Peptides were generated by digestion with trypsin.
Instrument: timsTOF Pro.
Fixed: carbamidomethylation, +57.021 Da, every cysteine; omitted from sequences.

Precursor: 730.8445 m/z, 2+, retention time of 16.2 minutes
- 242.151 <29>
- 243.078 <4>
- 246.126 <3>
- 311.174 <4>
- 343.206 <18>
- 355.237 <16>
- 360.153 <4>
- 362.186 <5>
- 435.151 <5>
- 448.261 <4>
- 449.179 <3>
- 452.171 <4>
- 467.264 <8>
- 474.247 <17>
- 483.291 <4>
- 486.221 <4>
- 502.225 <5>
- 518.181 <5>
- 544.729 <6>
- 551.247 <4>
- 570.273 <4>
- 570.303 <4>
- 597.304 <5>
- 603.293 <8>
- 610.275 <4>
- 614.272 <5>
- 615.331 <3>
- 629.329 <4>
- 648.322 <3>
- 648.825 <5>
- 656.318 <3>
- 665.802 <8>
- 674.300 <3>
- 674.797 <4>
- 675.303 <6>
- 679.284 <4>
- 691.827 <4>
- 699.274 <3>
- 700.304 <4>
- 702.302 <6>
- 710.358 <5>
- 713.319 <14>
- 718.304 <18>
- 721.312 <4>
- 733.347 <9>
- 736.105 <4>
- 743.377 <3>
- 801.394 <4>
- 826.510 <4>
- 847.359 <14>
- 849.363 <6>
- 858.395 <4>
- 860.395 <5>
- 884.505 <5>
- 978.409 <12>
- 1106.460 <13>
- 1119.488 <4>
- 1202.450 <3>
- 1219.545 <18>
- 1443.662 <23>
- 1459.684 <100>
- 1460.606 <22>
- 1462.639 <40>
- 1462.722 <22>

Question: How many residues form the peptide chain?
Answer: 12 residues.

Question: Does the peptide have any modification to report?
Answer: Negative.

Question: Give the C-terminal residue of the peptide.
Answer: It is arginine (R).

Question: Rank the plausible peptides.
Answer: IQLQMEDEMPAR (almost certain, 99%)

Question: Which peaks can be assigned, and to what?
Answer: 242.15 = b2, 343.21 = y3, 355.24 = b3, 474.25 = y4, 483.29 = b4, 544.73 = y9-H2O++, 597.30 = b5-NH3, 603.29 = y5, 610.28 = y10++, 665.80 = y11-NH3++, 674.30 = y11++, 674.80 = y11++ iso1, 675.30 = y11++ iso2, 700.30 = y6-H2O, 743.38 = b6, 847.36 = y7, 858.40 = b7, 978.41 = y8, 1106.46 = y9, 1219.55 = y10